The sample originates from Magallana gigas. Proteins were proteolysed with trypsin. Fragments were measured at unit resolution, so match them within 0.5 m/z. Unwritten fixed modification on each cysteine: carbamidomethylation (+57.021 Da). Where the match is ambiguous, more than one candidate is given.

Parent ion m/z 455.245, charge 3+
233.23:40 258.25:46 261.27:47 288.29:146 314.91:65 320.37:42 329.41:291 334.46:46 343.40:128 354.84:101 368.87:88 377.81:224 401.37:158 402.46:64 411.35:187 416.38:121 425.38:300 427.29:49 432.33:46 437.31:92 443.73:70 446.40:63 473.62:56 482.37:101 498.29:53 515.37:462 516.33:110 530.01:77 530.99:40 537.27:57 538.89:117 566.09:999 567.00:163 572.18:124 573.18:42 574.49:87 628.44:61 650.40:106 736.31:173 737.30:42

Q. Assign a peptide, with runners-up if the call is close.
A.
1) TDKDEFLNLLR | 99%

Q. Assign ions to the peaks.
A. 515.37: y4, 425.38: b7 2+, 736.31: b6, 401.37: y3, 288.29: y2, 416.38: b7-H2O 2+, 538.89: b9 2+, 516.33: y4 isotope, 482.37: b8 2+, 368.87: b6 2+, 574.49: y9 2+, 314.91: y5 2+, 628.44: y5, 258.25: y4 2+, 737.30: b6 isotope

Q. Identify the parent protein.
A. Eukaryotic translation initiation factor 3 subunit A (A0A8W8INP3), residues 751 to 761; number of other genes with the same peptide: 1.